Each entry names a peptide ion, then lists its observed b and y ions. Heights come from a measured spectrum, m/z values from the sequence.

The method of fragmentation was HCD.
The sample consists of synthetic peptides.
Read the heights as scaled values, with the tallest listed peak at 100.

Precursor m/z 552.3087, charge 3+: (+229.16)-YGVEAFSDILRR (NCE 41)
678.366 | 100 <b4>
175.119 | 77 <y1>
279.198 | 74 <y4++>
749.403 | 68 <b5>
549.323 | 65 <b3>
450.255 | 44 <b2>
1098.531 | 19 <b8>
489.280 | 17 <y8++>
393.234 | 14 <b1>
631.846 | 13 <y11++>
557.388 | 12 <y4>
603.336 | 11 <y10++>
759.447 | 9 <y6>
380.227 | 8 <y6++>
444.304 | 8 <y3>
453.761 | 7 <y7++>
740.904 | 7 <b11++>
1106.595 | 7 <y9>
896.472 | 6 <b6>
336.711 | 5 <y5++>
672.415 | 5 <y5>
222.656 | 4 <y3++>
331.220 | 4 <y2>
553.801 | 4 <y9++>
906.516 | 4 <y7>
977.553 | 3 <y8>
983.504 | 3 <b7>
166.114 | 2 <y2++>
1324.699 | 2 <b10>
1211.615 | 1 <b9>
1262.685 | 1 <y11>

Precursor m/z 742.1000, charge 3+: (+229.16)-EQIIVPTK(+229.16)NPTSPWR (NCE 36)
713.440 | 100 <b4>
600.355 | 88 <b3>
706.896 | 88 <y10++>
812.508 | 75 <b5>
175.119 | 62 <y1>
487.271 | 62 <b2>
1412.785 | 62 <y10>
359.213 | 50 <b1>
741.458 | 50 <b9++>
743.383 | 38 <y6>
684.437 | 25 <b8++>
756.430 | 25 <y11++>
812.972 | 25 <y12++>
857.426 | 25 <y7>
869.514 | 25 <y13++>
884.024 | 25 <b12++>
933.544 | 25 <y14++>
1025.590 | 25 <b14++>
458.251 | 12 <y3>
1511.853 | 12 <y11>

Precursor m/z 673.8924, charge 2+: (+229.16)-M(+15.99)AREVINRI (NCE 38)
485.793 | 100 <y8++>
608.345 | 100 <b8++>
614.398 | 100 <y5>
743.441 | 50 <y6>

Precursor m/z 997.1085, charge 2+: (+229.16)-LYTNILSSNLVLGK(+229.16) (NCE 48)
343.254 | 100 <b1>
721.408 | 70 <b4>
506.318 | 48 <b2>
433.297 | 37 <y2>
607.365 | 29 <b3>
546.381 | 26 <y3>
376.276 | 23 <y1>
834.492 | 23 <b5>
645.450 | 8 <y4>
947.576 | 7 <b6>
1034.608 | 3 <b7>
758.534 | 2 <y5>
1235.683 | 2 <b9>

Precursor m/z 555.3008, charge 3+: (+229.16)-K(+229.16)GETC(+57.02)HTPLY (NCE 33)
586.318 | 100 <b6++>
636.842 | 74 <b7++>
392.218 | 53 <y3>
517.789 | 45 <b5++>
295.165 | 17 <y2>
182.081 | 7 <y1>
387.250 | 5 <b3++>
493.266 | 5 <y4>
437.774 | 4 <b4++>
1034.570 | 4 <b5>
741.911 | 2 <b9++>
294.218 | 1 <b1++>
874.540 | 1 <b4>

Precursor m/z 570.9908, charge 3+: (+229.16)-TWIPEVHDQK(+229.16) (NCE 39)
630.381 | 100 <b3>
619.361 | 81 <y3>
378.714 | 74 <y4++>
504.334 | 65 <y2>
517.297 | 62 <b2>
856.477 | 47 <b5>
376.276 | 29 <y1>
756.420 | 25 <y4>
331.218 | 20 <b1>
955.545 | 14 <b6>
428.248 | 13 <y5++>
541.296 | 13 <y7++>
1081.584 | 7 <y7>
604.319 | 6 <b8++>
855.489 | 6 <y5>
546.806 | 3 <b7++>
984.531 | 2 <y6>
597.838 | 1 <y8++>
668.348 | 1 <b9++>
727.434 | 1 <b4>

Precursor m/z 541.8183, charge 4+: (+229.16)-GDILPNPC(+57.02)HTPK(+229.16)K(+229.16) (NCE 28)
663.392 | 100 <y7++>
628.387 | 98 <b4>
442.597 | 93 <y7+++>
534.850 | 75 <y5++>
512.962 | 53 <y9+++>
515.303 | 42 <b3>
415.797 | 39 <y3++>
839.482 | 38 <b6>
466.321 | 31 <y4++>
614.865 | 18 <y6++>
768.940 | 14 <y9++>
402.219 | 9 <b2>
720.413 | 9 <y8++>
356.903 | 7 <y5+++>
667.840 | 6 <b10++>
376.276 | 5 <y1>
480.611 | 4 <y8+++>
617.316 | 4 <b9++>
410.246 | 3 <y6+++>
830.586 | 3 <y3>
1096.566 | 2 <b8>

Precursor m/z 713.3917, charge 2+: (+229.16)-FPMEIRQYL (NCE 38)
1049.545 | 100 <y8>
377.239 | 98 <b1>
734.374 | 61 <b4>
692.409 | 49 <y5>
502.283 | 30 <b6++>
847.459 | 15 <b5>
605.332 | 14 <b3>
579.325 | 12 <y4>
295.165 | 10 <y2>
566.313 | 8 <b7++>
821.452 | 7 <y6>
952.492 | 7 <y7>
132.102 | 6 <y1>
647.844 | 6 <b8++>
474.291 | 4 <b2>
423.224 | 2 <y3>
525.276 | 2 <y8++>
1003.560 | 2 <b6>

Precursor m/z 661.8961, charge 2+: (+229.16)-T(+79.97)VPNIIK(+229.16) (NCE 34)
813.540 | 100 <y5>
411.184 | 91 <b1>
376.276 | 85 <y1>
489.360 | 34 <y2>
510.253 | 23 <b2>
912.608 | 23 <y6>
407.273 | 22 <y5++>
602.444 | 10 <y3>
716.487 | 5 <y4>
834.432 | 3 <b5>
947.516 | 3 <b6>
721.348 | 2 <b4>
456.808 | 1 <y6++>

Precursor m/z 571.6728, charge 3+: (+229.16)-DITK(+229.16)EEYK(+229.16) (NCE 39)
345.197 | 100 <b1>
539.339 | 47 <y2>
376.276 | 44 <y1>
684.911 | 41 <y7++>
587.840 | 39 <b6++>
458.281 | 28 <b2>
628.369 | 26 <y6++>
523.318 | 25 <b5++>
668.382 | 24 <y3>
797.424 | 24 <y4>
669.371 | 20 <b7++>
577.845 | 18 <y5++>
559.329 | 16 <b3>
458.797 | 13 <b4++>
1045.629 | 2 <b5>
1174.672 | 2 <b6>